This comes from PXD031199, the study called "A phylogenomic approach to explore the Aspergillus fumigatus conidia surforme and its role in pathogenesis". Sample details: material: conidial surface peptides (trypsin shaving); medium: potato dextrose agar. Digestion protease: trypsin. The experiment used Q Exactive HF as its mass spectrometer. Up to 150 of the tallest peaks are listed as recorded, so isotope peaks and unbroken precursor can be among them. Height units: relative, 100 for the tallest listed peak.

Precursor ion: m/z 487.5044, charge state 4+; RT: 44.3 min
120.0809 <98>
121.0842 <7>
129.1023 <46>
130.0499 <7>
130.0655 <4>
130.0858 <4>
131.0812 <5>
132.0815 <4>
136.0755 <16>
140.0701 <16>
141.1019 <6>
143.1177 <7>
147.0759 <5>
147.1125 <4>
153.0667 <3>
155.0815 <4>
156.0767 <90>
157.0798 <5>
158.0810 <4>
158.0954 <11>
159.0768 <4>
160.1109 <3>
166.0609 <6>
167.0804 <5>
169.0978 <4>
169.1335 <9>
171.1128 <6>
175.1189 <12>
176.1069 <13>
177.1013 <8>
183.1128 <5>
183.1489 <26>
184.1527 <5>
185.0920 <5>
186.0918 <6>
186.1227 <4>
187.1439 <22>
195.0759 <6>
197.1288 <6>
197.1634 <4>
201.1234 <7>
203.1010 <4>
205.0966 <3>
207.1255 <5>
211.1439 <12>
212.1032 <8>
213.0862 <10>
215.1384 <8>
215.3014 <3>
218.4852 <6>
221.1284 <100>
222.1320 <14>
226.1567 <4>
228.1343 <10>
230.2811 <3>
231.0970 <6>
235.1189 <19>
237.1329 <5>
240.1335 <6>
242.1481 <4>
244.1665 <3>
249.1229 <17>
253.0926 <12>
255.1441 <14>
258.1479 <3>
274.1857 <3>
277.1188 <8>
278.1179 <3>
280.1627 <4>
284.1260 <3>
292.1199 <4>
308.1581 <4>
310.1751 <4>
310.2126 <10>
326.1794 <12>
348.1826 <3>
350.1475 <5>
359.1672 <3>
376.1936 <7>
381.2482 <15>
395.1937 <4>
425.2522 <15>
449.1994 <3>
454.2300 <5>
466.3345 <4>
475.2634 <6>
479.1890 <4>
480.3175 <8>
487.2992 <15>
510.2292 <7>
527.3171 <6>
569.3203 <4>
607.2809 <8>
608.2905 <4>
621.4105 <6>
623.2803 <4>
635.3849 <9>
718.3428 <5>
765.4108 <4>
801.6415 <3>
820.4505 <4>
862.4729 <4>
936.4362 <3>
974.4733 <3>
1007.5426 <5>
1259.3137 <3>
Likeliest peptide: TFETINPHDEKPIVAVH - 90%
Formula: C88H135N23O27 | Matched intensity: 43% | Backbone bonds with an ion: 7 of 16 | Neutral mass: 1945.988 Da | Order not shown by the fragments: T1-F2, E3-H8, D9-K11, P12-I13
Fragment annotation:
imm(F): 120.0809
imm(F) 13C: 121.0842
y1+: 156.0767
y1+ 13C: 157.0798
a2+: 221.1284
a2+ 13C: 222.1320
y2-H2O+: 237.1329
b2+: 249.1229
y2+: 255.1441
int PIV: 310.2126
y3+: 326.1794
int PHD: 350.1475
int PIVA: 381.2482
y4+: 425.2522
int PHDE: 479.1890
int PIVAV: 480.3175
int HDEK: 510.2292
int PHDEK: 607.2809
y6+: 635.3849
y9+: 1007.5426